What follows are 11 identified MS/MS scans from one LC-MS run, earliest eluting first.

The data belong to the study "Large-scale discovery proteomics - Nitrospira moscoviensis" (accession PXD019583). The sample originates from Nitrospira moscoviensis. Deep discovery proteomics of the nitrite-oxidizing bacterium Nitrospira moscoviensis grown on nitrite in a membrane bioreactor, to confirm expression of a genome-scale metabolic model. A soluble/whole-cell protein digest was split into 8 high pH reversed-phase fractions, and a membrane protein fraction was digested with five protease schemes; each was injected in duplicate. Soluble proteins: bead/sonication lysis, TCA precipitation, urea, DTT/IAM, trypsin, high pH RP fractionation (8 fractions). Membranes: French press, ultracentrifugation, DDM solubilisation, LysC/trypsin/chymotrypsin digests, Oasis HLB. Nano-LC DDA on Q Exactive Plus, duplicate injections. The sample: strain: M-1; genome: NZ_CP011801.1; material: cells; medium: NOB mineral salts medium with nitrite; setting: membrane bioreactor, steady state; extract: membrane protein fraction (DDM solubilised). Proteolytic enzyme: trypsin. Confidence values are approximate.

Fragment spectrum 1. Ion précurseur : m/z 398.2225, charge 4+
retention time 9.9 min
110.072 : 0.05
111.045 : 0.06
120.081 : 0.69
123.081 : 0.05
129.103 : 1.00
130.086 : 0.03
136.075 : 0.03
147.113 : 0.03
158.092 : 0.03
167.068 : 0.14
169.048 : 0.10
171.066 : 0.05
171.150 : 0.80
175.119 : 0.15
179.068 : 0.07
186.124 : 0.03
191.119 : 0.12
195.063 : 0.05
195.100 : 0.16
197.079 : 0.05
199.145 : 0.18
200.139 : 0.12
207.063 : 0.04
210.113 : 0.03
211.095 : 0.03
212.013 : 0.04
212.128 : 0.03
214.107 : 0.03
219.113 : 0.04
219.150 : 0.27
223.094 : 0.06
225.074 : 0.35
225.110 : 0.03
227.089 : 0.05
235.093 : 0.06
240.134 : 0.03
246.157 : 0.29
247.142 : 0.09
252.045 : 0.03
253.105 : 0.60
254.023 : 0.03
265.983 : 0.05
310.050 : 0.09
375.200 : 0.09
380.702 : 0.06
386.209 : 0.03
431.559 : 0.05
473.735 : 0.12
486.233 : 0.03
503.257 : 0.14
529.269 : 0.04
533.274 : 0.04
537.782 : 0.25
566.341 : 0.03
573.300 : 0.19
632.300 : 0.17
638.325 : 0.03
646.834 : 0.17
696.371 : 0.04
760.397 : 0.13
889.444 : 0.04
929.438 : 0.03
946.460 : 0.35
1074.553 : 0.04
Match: VVVFAKGEKEQEAR (confidence 0.99)
What each peak is: {"175.119": "y1", "246.157": "y2", "375.200": "y3", "503.257": "y4", "632.300": "y5", "760.397": "y6", "380.702": "y6^2", "889.444": "y7", "946.460": "y8", "473.735": "y8^2", "1074.553": "y9", "537.782": "y9^2", "573.300": "y10^2", "646.834": "y11^2", "431.559": "y11^3", "696.371": "y12^2", "199.145": "b2", "158.092": "y1-NH3", "486.233": "y4-NH3", "929.438": "y8-NH3", "529.269": "y9-NH3^2", "638.325": "y11-NH3^2", "171.150": "a2", "186.124": "int(KG)", "191.119": "int(FA-CO)", "200.139": "int(AK)", "219.113": "int(FA)", "219.150": "int(VF-CO)", "247.142": "int(VF)", "120.081": "immonium F"}

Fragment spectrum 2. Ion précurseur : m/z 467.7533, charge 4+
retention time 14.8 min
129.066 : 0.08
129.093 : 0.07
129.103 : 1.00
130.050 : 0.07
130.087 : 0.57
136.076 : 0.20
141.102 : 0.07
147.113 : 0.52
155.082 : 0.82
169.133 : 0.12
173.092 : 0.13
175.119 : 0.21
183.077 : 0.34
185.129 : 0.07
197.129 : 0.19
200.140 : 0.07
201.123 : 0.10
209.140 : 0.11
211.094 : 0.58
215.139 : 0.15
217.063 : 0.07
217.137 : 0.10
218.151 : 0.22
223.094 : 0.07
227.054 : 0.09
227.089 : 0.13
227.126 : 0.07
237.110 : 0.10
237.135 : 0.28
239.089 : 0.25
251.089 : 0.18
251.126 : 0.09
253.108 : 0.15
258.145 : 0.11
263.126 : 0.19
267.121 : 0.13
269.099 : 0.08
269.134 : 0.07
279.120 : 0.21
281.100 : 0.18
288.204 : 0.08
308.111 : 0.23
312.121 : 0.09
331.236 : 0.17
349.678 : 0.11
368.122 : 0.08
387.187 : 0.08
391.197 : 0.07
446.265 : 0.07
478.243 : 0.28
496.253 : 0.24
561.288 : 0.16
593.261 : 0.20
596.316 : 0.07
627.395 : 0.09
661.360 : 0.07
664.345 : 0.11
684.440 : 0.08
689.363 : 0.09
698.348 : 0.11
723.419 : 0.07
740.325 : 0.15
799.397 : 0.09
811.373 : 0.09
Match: EAEIQRLTKTHDDLAK (confidence 0.90)
What each peak is: {"147.113": "y1", "218.151": "y2", "331.236": "y3", "446.265": "y4", "561.288": "y5", "698.348": "y6", "349.678": "y6^2", "799.397": "y7", "129.103": "y1-H2O", "130.087": "y1-NH3", "200.140": "y2-H2O", "201.123": "y2-NH3", "391.197": "y7-H2O^2", "183.077": "b2-H2O", "312.121": "b3-H2O", "173.092": "a2", "368.122": "int(HDD)"}
Likely interfering peptide: HVTASPAFGMEEK (3+, m/z 468.56): b2 237.135, b5 496.253, y5 593.261, b7 664.345, y6 740.325, y7 811.373

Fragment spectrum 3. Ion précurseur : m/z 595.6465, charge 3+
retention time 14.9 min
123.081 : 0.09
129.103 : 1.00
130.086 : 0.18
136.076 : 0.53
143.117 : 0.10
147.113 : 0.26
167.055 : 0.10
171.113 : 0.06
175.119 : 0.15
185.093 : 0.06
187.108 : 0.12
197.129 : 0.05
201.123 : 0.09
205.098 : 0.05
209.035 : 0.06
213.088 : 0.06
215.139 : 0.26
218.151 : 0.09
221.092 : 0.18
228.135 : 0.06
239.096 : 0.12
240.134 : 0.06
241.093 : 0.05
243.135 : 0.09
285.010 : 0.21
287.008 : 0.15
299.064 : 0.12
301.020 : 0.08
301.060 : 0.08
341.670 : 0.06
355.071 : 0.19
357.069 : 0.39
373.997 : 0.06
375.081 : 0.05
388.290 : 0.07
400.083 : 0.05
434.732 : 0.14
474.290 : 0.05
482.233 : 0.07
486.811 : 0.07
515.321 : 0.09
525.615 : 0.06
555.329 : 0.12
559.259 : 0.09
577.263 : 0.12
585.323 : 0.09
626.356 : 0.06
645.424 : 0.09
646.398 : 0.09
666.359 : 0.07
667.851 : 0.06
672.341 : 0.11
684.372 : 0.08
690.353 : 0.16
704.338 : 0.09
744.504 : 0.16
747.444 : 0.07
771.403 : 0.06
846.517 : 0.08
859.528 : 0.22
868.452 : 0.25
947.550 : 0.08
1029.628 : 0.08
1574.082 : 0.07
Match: KM[+15.9949]EATLLNPSEHGLTK (confidence 0.90)
What each peak is: {"147.113": "y1", "555.329": "y5", "684.372": "y6", "771.403": "y7", "868.452": "y8", "434.732": "y8^2", "577.263": "b5", "690.353": "b6", "129.103": "y1-H2O", "130.086": "y1-NH3", "201.123": "y4-NH3^2", "666.359": "y6-H2O", "559.259": "b5-H2O", "626.356": "b6-CH4SO", "672.341": "b6-H2O", "704.338": "b13-NH3^2"}

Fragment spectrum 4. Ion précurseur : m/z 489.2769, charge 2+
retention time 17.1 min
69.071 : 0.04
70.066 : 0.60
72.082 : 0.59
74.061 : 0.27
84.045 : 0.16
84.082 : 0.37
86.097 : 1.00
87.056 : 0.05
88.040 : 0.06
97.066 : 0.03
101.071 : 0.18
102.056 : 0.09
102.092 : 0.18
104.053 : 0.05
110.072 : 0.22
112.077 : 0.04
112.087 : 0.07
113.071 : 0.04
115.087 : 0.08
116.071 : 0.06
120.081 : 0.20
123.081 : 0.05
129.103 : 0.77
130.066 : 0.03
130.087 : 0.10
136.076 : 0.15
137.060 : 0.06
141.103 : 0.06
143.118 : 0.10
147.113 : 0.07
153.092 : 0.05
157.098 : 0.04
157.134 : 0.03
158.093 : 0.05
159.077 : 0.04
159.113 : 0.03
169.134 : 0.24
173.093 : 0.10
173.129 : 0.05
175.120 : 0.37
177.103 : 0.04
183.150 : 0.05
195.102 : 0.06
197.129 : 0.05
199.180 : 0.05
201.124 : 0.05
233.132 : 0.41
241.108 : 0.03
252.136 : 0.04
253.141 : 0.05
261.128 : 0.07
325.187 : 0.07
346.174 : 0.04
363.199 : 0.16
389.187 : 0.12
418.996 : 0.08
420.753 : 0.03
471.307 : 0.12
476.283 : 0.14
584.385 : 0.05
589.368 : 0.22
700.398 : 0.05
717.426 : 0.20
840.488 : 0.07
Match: M[+15.9949]LQLITSR (confidence 0.99)
What each peak is: {"175.120": "y1", "363.199": "y3", "476.283": "y4", "589.368": "y5", "717.426": "y6", "261.128": "b2", "389.187": "b3", "158.093": "y1-NH3", "346.174": "y3-NH3", "700.398": "y6-NH3", "197.129": "b2-CH4SO", "325.187": "b3-CH4SO", "233.132": "a2", "74.061": "immonium T", "84.045": "immonium Q-NH3", "86.097": "immonium L/I", "101.071": "immonium Q", "104.053": "immonium M", "112.087": "immonium R-NH3"}

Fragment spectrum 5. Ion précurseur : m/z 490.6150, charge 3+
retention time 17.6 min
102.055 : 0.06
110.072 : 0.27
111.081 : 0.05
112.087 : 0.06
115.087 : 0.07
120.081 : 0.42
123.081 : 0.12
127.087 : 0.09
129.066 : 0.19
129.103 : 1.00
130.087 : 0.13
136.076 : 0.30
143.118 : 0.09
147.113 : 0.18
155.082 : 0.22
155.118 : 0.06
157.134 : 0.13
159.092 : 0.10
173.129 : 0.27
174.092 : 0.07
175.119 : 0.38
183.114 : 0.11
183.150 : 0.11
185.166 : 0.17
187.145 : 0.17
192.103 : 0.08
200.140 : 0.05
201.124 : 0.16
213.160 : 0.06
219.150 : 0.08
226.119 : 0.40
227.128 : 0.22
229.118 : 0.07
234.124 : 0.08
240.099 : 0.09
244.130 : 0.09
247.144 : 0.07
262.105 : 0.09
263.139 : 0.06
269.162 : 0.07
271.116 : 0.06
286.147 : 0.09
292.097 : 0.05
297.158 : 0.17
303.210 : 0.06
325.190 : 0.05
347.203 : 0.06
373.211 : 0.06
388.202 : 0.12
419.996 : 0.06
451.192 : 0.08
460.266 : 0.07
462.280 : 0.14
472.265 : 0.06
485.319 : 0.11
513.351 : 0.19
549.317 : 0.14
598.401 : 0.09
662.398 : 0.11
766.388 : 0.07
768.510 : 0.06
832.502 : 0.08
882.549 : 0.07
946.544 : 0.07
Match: GAVPGAANGLIM[+15.9949]VRK (confidence 0.90)
What each peak is: {"147.113": "y1", "303.210": "y2", "549.317": "y4", "662.398": "y5", "832.502": "y7", "946.544": "y8", "129.066": "b2", "325.190": "b4", "129.103": "y1-H2O", "130.087": "y1-NH3", "485.319": "y4-CH4SO", "598.401": "y5-CH4SO", "768.510": "y7-CH4SO", "882.549": "y8-CH4SO", "200.140": "a3", "112.087": "immonium R-NH3"}

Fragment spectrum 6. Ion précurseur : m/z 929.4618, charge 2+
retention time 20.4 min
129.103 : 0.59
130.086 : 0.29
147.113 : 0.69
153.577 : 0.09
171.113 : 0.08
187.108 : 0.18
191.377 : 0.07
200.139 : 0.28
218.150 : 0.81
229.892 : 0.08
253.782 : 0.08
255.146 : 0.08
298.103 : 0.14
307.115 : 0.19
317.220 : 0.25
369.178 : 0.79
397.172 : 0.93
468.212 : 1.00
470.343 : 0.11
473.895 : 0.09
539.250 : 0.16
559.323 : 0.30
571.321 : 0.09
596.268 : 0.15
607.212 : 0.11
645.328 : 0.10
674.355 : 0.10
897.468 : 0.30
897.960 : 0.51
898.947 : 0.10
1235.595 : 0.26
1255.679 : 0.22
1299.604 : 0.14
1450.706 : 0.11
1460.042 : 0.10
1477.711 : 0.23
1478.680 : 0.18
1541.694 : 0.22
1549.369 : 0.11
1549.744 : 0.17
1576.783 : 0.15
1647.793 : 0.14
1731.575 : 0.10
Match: [-17.0265]-QADVAAGM[+15.9949]ATRLDGGQVAK (confidence 0.99)
What each peak is: {"147.113": "y1", "218.150": "y2", "317.220": "y3", "559.323": "y6", "674.355": "y7", "298.103": "b3", "397.172": "b4", "468.212": "b5", "539.250": "b6", "596.268": "b7", "1299.604": "b13", "1541.694": "b16", "129.103": "y1-H2O", "130.086": "y1-NH3", "200.139": "y2-H2O", "1255.679": "y13-CH4SO", "1477.711": "b16-CH4SO", "1576.783": "b17-CH4SO", "369.178": "a4", "897.468": "prec-CH4SO^2", "171.113": "int(VA)"}

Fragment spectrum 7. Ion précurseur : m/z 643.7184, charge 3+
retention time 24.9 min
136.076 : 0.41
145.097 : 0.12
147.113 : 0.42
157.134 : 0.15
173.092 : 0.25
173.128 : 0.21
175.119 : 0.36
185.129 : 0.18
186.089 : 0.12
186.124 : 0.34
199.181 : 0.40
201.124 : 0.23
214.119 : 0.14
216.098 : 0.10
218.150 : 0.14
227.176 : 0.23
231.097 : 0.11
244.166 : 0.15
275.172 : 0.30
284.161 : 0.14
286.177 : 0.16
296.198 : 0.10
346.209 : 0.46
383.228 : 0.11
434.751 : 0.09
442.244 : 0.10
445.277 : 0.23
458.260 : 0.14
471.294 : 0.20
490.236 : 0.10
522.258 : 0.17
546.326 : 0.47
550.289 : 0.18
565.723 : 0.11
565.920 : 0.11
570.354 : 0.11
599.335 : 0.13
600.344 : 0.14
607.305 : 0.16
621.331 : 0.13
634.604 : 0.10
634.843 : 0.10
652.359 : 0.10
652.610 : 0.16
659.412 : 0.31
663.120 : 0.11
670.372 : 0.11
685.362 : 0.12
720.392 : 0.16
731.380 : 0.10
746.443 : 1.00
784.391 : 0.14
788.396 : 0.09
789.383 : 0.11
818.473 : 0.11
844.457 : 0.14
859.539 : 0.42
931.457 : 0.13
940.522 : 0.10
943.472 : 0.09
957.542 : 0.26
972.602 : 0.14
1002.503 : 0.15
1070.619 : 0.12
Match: ILKSQAGSTALISLTVAGAK (confidence 0.99)
What each peak is: {"147.113": "y1", "218.150": "y2", "275.172": "y3", "346.209": "y4", "445.277": "y5", "546.326": "y6", "659.412": "y7", "746.443": "y8", "972.602": "y10", "227.176": "b2", "957.542": "b10", "1070.619": "b11", "201.124": "y2-NH3", "434.751": "b9-H2O^2", "199.181": "a2", "145.097": "int(TA-CO)", "157.134": "int(AL-CO)", "173.092": "int(TA)", "185.129": "int(AL)", "216.098": "int(SQ)", "286.177": "int(TAL)"}
Likely interfering peptide: VRADKNVNAGFNAATEEYVDM[+15.9949]IK (4+, m/z 643.57): b4 442.244, y4 522.258, y5 621.331, y6 784.391

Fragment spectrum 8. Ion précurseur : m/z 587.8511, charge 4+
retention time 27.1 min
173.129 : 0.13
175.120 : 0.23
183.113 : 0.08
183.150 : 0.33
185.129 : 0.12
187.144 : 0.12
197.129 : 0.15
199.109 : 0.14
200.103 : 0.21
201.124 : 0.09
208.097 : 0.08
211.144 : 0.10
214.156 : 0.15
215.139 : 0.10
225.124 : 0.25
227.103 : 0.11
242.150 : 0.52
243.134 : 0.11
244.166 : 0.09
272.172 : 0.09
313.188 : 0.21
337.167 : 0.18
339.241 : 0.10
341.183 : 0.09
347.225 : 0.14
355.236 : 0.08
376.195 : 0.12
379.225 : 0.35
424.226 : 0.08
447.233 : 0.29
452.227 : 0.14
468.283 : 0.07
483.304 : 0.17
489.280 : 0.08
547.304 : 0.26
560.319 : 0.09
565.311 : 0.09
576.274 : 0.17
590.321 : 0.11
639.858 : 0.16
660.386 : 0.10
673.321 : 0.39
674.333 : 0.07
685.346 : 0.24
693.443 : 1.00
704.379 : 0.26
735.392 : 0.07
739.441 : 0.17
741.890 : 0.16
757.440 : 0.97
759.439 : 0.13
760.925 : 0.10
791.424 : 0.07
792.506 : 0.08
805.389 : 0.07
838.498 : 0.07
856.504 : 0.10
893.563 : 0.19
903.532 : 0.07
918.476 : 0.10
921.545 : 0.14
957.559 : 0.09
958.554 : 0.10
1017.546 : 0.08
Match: IQLAQPIKELGTVTVPIKM[+15.9949]PR (confidence 0.90)
What each peak is: {"175.120": "y1", "272.172": "y2", "547.304": "y4", "660.386": "y5", "757.440": "y6", "379.225": "y6^2", "856.504": "y7", "957.559": "y8", "242.150": "b2", "355.236": "b3", "483.304": "y4-CH4SO", "693.443": "y6-CH4SO", "347.225": "y6-CH4SO^2", "792.506": "y7-CH4SO", "893.563": "y8-CH4SO", "225.124": "b2-NH3", "214.156": "a2", "313.188": "int(QLA)", "339.241": "int(PIK)", "468.283": "int(PIKE)", "958.554": "y8 iso1"}

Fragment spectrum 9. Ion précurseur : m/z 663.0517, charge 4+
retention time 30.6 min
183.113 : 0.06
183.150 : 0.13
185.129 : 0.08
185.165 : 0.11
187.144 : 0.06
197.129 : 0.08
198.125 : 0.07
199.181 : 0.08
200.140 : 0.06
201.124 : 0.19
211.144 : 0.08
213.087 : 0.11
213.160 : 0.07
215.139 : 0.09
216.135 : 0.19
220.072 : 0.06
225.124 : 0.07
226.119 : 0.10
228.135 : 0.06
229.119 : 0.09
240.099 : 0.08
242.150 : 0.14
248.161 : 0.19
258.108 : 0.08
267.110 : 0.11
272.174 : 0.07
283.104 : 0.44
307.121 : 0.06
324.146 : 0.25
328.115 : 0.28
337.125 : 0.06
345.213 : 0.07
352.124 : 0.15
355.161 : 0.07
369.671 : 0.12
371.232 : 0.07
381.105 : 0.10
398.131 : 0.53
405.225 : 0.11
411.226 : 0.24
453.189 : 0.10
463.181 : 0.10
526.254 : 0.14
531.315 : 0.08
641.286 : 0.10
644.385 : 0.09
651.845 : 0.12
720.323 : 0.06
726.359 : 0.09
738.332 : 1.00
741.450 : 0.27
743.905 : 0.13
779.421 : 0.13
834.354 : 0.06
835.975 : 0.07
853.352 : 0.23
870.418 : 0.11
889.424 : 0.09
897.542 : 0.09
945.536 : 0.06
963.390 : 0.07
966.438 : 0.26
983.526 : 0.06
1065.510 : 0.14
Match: EGNDLWHEMQESKVIDPDDYTK (confidence 0.90)
What each peak is: {"248.161": "y2", "411.226": "y3", "526.254": "y4", "641.286": "y5", "738.332": "y6", "369.671": "y6^2", "853.352": "y7", "966.438": "y8", "1065.510": "y9", "720.323": "y6-H2O", "283.104": "b3-H2O", "398.131": "b4-H2O", "834.354": "b7-H2O", "963.390": "b8-H2O", "185.165": "int(VI-CO)", "198.125": "int(SK-H2O)", "201.124": "int(DL-CO)", "213.087": "int(DP)", "213.160": "int(VI)", "216.135": "int(SK)", "229.119": "int(DL)", "240.099": "int(QE-H2O)", "258.108": "int(QE)", "267.110": "int(HE)", "324.146": "int(WH)", "328.115": "int(DPD)", "453.189": "int(WHE)"}

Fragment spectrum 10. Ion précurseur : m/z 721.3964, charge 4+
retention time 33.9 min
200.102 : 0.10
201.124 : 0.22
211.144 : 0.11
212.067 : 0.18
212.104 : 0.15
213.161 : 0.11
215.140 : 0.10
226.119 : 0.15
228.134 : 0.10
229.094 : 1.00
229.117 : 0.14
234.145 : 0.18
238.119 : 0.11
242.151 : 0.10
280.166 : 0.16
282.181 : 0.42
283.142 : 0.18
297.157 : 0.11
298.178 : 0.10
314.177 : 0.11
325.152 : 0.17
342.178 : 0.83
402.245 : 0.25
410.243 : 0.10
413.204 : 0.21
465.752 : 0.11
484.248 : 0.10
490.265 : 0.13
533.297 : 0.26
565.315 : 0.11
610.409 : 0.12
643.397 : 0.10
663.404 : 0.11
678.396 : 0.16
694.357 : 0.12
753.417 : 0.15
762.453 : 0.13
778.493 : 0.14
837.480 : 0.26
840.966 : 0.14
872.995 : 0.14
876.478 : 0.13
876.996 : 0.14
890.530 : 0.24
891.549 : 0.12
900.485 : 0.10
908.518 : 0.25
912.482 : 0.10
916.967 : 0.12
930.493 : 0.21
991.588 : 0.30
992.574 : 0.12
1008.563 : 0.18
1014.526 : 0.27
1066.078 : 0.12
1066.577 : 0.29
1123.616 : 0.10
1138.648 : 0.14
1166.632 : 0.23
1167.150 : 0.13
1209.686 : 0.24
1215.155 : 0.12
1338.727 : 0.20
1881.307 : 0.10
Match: NNLLPSLDAEAAPARAPEKFVLGLGYR (confidence 0.90)
What each peak is: {"565.315": "y5", "678.396": "y6", "837.480": "y15^2", "872.995": "y16^2", "908.518": "y17^2", "1008.563": "y19^2", "1066.078": "y20^2", "229.094": "b2", "342.178": "b3", "212.067": "b2-NH3", "325.152": "b3-NH3", "228.134": "int(GLG)", "280.166": "int(LPS-H2O)", "298.178": "int(LPS)", "413.204": "int(PSLD)", "1066.577": "y20^2 iso1"}

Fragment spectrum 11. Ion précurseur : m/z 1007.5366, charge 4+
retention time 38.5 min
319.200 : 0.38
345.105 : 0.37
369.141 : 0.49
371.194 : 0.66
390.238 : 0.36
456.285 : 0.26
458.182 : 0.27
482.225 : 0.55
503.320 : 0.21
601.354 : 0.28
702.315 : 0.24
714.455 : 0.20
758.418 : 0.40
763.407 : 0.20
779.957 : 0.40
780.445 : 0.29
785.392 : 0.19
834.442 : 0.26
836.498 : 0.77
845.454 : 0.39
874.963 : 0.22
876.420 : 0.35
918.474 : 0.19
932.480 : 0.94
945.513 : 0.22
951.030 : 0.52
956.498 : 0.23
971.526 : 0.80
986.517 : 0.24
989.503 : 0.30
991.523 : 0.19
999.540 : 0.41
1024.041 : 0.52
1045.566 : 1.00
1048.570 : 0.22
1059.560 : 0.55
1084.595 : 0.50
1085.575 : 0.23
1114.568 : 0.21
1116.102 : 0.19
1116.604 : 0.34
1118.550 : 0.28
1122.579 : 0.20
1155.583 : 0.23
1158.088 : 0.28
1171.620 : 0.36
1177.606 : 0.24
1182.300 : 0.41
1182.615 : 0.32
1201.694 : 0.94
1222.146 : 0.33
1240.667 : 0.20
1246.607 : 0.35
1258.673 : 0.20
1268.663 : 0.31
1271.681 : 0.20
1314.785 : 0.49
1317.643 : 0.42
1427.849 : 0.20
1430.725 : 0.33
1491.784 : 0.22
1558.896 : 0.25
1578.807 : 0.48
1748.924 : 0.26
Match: LAADLSAAEQRAASLEAQLAGLQGISGEKETLAMELAATK (confidence 0.90)
What each peak is: {"319.200": "y3", "390.238": "y4", "503.320": "y5", "763.407": "y7", "834.442": "y8", "1048.570": "y10", "1177.606": "y11", "1491.784": "y14", "1578.807": "y15", "1748.924": "y17", "874.963": "y17^2", "1024.041": "y20^2", "1059.560": "y21^2", "1116.102": "y22^2", "371.194": "b4", "1268.663": "b13", "986.517": "y19-H2O^2", "1171.620": "y23-NH3^2", "1271.681": "y25-NH3^2", "1240.667": "a13", "1116.604": "y22^2 iso1"}